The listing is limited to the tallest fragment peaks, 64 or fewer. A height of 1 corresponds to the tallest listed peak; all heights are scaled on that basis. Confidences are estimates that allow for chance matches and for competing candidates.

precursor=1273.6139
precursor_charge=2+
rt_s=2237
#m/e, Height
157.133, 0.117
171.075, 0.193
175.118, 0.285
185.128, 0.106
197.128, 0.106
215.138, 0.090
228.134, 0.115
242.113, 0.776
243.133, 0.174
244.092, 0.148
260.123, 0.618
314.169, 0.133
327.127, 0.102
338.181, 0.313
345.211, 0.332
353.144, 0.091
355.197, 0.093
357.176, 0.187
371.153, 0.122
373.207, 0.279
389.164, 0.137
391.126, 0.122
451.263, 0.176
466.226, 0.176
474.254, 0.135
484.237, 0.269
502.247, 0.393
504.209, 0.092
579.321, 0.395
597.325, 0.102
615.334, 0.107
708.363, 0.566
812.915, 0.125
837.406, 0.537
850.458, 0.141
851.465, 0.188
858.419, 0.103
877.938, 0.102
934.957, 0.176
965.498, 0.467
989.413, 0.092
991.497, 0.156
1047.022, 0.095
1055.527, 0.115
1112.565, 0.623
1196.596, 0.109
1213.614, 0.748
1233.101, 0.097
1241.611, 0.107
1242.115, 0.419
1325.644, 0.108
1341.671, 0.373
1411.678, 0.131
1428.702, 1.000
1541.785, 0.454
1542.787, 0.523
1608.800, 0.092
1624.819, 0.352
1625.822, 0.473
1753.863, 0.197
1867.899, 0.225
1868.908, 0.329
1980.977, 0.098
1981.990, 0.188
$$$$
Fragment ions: internal-AI-28 (157.133); b2-18 (171.075); y1 (175.118); internal-AI (185.128); internal-IE-28 (215.138); internal-LN (228.134); b3-18 (242.113); internal-IE (243.133); internal-NE (244.092); b3 (260.123); internal-AIE (314.169); y2 (338.181); a4 (345.211); b4-18 (355.197); internal-ELN (357.176); b4 (373.207); internal-NEM[+15.9949] (391.126); y3 (451.263); a5 (474.254); b5-18 (484.237); b5 (502.247); internal-LNEM[+15.9949] (504.209); y4 (579.321); b6-18 (597.325); b6 (615.334); y5 (708.363); y6 (837.406); b8 (858.419); y7 (965.498); y8 (1112.565); y9-17 (1196.596); y9 (1213.614); p-64(2+) (1241.611); y10 (1341.671); y11-17 (1411.678); y11 (1428.702); y12 (1541.785); y12 M+1 (1542.787); y13-64 (1624.819); y13-64 M+1 (1625.822); y14-64 (1753.863); y15-64 (1867.899); y15-64 M+1 (1868.908); y16-64 (1980.977); y16-64 M+1 (1981.990)
Proposed sequence: TSAIELNEM[+15.9949]LSQTFKEEQIYR
Reliability: firm, 99%
Calculated mass: 2545.2370 Da; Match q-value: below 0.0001

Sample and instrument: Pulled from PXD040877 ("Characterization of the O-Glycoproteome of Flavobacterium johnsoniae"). Taxonomy: Flavobacterium johnsoniae UW101. Proteolysis was carried out with trypsin. Note that the instrument was Orbitrap Fusion Lumos.